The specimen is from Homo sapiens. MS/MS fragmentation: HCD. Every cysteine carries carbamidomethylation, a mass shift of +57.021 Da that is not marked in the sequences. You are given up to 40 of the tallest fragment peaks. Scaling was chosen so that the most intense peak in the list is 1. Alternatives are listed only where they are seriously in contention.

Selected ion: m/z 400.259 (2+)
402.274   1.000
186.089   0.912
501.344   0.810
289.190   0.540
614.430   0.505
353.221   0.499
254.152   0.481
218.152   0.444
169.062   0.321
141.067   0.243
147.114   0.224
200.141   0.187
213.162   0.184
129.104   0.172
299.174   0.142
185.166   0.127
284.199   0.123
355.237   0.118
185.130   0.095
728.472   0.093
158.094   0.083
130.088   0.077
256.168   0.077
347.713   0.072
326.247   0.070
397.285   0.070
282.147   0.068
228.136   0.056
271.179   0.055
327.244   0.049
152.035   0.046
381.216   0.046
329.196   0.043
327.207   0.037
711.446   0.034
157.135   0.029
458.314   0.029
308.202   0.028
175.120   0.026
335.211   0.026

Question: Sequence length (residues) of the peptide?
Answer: 8 residues.

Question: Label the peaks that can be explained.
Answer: y1 147.11 | y2 218.15 | y3 289.19 | y4 402.27 | y5 501.34 | y6 614.43 | y7 728.47 | b2 186.09 | b3 299.17 | y1-18 129.10 | y1-17 130.09 | y2-18 200.14 | y7-17 711.45 | b2-17 169.06 | b3-17 282.15 | b4-17 381.22 | a2 158.09 | a3 271.18 | internal IA-28 157.14 | internal IA 185.13 | internal IV-28 185.17 | internal IV 213.16 | internal NI 228.14 | internal IAA 256.17 | internal VIA 284.20 | internal IVI 326.25 | internal NIV 327.21 | internal VIAA 355.24 | internal IVIA 397.29

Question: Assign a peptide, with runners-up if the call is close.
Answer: ANIVIAAK, probability 99%